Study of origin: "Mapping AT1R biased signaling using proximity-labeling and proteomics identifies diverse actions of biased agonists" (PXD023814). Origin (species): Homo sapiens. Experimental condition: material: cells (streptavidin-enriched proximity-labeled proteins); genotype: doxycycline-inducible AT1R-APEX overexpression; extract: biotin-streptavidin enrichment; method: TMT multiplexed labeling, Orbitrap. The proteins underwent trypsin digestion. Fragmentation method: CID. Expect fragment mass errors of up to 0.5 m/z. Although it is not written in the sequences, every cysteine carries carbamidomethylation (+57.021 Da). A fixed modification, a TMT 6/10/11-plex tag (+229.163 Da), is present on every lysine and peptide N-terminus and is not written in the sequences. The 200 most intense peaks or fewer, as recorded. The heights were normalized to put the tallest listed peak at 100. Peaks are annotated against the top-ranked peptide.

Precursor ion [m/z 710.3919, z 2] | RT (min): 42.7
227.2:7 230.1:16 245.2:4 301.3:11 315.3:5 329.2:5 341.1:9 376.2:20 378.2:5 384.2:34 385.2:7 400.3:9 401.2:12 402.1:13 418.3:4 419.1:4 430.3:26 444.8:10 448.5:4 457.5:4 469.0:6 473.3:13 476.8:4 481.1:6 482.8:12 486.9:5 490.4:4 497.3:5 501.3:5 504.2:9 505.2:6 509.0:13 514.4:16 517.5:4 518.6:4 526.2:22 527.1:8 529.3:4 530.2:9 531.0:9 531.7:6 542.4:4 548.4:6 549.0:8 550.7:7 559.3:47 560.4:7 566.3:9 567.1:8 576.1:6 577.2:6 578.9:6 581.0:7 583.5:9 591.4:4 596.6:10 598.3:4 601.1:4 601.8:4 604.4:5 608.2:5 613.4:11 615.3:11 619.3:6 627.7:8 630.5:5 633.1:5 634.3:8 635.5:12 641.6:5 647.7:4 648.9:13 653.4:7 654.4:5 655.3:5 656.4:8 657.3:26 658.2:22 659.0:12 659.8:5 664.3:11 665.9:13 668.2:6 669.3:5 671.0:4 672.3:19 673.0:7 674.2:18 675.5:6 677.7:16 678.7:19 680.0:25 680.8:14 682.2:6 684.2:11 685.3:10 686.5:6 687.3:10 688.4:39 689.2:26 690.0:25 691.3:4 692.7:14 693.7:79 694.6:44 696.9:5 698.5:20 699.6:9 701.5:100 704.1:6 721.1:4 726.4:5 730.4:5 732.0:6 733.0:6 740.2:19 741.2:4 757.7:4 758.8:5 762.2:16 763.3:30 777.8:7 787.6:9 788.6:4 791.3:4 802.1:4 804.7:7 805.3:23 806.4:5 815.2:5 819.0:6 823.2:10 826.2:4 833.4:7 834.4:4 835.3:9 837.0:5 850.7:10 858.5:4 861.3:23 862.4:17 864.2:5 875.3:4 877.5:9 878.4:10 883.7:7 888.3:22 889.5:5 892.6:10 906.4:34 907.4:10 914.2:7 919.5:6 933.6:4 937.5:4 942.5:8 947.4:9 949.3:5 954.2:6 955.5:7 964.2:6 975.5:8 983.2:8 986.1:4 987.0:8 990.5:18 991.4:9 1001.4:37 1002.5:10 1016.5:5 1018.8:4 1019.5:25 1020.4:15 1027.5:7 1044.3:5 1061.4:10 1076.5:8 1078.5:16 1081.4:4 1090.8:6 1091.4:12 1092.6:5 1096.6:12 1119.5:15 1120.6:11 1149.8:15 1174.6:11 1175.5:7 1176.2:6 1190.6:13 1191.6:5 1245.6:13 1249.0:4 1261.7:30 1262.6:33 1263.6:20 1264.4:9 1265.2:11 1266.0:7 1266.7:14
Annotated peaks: y3 401.2; a2 402.1; b2 430.3; b3 559.3; y5-NH3 598.3; y5 615.3; precursor-H2O++ 701.5; y6 762.2; b5 805.3; b5 M+1 806.4; y7 861.3; b6 906.4; b6 M+1 907.4; y8 990.5; y8 M+1 991.4; b7-H2O 1001.4; b7-H2O M+1 1002.5; b7 1019.5; b7 M+1 1020.4; y9 1119.5; y9 M+1 1120.6; b9 1245.6
Candidate peptides:
* AEEVFTLPER (99%)
Modifications: only the fixed ones
Molecular formula: C61[13C]4H103N14[15N]O20
Error: +5.9 ppm
Bonds covered: 8 of 9
Protein match: NHS-like protein 2 (NHSL2, Q5HYW2)
Residues: 856-865
Protein's organism: Homo sapiens
Observed mass: 1418.769 Da
Order taken from the database: P8-E9